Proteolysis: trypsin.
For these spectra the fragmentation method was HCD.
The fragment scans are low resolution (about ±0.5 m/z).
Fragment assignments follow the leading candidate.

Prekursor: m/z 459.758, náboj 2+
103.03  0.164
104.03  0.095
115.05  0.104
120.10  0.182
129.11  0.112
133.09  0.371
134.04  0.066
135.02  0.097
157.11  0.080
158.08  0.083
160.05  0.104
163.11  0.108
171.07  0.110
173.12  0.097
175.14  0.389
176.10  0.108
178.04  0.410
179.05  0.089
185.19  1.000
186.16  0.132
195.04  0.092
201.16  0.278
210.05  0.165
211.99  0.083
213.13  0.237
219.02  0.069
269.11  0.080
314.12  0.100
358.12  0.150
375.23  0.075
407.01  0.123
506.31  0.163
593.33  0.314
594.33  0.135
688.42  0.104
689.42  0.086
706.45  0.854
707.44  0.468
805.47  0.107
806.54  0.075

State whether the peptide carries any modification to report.
The answer is no.

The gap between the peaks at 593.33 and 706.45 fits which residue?
The gap comes to 113.12. The residue that fits is leucine or isoleucine (L/I), residue mass 113.08.

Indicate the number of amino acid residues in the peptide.
Its length is 8 residues.

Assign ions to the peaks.
175.14 [y1 +R], 375.23 [y3 +AE], 506.31 [y4 +M], 593.33 [y5 +S], 706.45 [y6 +L], 805.47 [y7 +V], 213.13 [b2 +LV], 157.11 [y1-H2O], 158.08 [y1-NH3], 358.12 [y3-NH3], 688.42 [y6-H2O], 185.19 [a2], 594.33 [y5 isotope], 707.44 [y6 isotope]

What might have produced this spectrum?
LVLSMAER (confident)

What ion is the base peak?
The annotation at m/z 185.19 is a2, which stands for the first 2 residues (LV), charge 1+, minus CO.

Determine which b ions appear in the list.
b2.